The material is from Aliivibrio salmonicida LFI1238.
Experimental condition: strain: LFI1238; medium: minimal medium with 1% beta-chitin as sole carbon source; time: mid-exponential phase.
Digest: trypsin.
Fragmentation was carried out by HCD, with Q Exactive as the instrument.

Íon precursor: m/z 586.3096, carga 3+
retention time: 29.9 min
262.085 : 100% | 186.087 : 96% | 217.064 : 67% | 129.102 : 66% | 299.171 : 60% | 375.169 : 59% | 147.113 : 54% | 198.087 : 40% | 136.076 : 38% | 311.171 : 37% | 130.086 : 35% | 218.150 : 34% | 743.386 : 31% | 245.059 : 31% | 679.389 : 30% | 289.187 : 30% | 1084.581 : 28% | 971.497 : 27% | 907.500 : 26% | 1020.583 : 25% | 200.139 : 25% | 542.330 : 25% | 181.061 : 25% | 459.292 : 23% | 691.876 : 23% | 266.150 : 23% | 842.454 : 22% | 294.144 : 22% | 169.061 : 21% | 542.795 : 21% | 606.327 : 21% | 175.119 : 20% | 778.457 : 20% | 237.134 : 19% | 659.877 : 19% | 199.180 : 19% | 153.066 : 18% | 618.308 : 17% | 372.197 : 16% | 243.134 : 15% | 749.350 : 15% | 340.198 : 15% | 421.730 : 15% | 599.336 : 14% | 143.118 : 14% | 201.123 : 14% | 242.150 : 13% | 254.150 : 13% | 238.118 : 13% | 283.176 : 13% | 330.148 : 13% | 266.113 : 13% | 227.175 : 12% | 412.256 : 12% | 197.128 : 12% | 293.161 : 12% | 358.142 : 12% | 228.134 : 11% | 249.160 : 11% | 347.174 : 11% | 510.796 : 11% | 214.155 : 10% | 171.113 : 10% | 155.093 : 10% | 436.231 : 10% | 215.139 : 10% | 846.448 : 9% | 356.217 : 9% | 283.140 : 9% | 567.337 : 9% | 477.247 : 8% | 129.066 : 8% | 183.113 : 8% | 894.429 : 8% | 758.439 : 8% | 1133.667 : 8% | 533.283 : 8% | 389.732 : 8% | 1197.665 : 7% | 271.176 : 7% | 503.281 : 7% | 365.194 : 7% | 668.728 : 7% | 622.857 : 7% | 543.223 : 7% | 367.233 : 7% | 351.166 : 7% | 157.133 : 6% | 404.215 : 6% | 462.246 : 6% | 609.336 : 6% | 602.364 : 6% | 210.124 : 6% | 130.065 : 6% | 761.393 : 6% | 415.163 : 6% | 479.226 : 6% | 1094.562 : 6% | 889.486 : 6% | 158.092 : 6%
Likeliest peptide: M[+15.9949]NIGQILEVHM[+15.9949]GLAAK (prob. 99%)
Modified residues: oxidation on M1 and oxidation on M11; Chemical formula: C75H129N21O23S2; Precursor error: +3.3 ppm; Bond coverage: 12 of 15; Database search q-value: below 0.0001; Protein: DNA-directed RNA polymerase subunit beta (rpoB, B6ENR3); Protein's organism: Aliivibrio salmonicida; Neutral mass: 1755.907 Da; Stretches of unproven order: M1-N2, G4-Q5, G12-L13
Fragment assignments:
262.085	b(2)
129.102	y(1)-18
299.171	IGQ internal
375.169	b(3)
147.113	y(1)
198.087	b(2)-64
311.171	b(3)-64
130.086	y(1)-17
218.150	y(2)
743.386	y(7)
245.059	b(2)-17
679.389	y(7)-64
289.187	y(3)
1084.581	y(10)
971.497	y(9)
907.500	y(9)-64
1020.583	y(10)-64
200.139	y(2)-18
542.330	y(6)-64
459.292	y(5)
691.876	y(13)^2+
842.454	y(8)
542.795	y(10)^2+
606.327	y(6)
778.457	y(8)-64
659.877	y(13)-64^2+
372.197	y(7)^2+
340.198	y(7)-64^2+
421.730	y(8)^2+
599.336	y(11)^2+
201.123	y(2)-17
242.150	GLA internal
412.256	IGQI internal
358.142	b(3)-17
347.174	a(3)
510.796	y(10)-64^2+
356.217	ILE internal
567.337	y(11)-64^2+
477.247	y(9)-18^2+
1133.667	y(11)-64
389.732	y(8)-64^2+
1197.665	y(11)
271.176	y(3)-18
543.223	b(5)-17
609.336	b(6)-64
415.163	b(4)-17